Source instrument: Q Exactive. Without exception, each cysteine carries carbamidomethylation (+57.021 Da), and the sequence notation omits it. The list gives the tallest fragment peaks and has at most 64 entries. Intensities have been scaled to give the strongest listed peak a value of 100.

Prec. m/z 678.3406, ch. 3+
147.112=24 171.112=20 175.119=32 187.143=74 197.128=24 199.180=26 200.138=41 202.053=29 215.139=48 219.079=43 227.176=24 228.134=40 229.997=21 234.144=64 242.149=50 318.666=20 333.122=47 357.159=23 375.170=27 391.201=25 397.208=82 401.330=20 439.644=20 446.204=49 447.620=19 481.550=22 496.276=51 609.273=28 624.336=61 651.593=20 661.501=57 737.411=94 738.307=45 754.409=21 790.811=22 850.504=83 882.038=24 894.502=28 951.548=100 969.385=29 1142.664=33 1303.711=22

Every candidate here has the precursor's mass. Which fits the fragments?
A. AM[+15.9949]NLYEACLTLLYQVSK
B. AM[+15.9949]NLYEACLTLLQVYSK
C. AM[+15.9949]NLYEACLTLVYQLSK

The peptide is AM[+15.9949]NLYEACLTLLQVYSK (B). Per candidate, the matched b and y ions number 12 for A, 14 for B and 11 for C.

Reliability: very strong, 99%
Peak identities: 147.112 = y1, 187.143 = int LT-CO, 197.128 = int LT-H2O, 199.180 = int LL-CO, 200.138 = int NL-CO, 215.139 = int LT, 219.079 = b2, 227.176 = int LL, 228.134 = int NL, 234.144 = y2, 242.149 = int LQ, 333.122 = b3, 375.170 = int M[+15.9949]NL, 391.201 = int NLY, 397.208 = y3, 446.204 = b4, 496.276 = y4, 609.273 = b5, 624.336 = y5, 737.411 = y6, 738.307 = b6, 850.504 = y7, 951.548 = y8, 969.385 = b8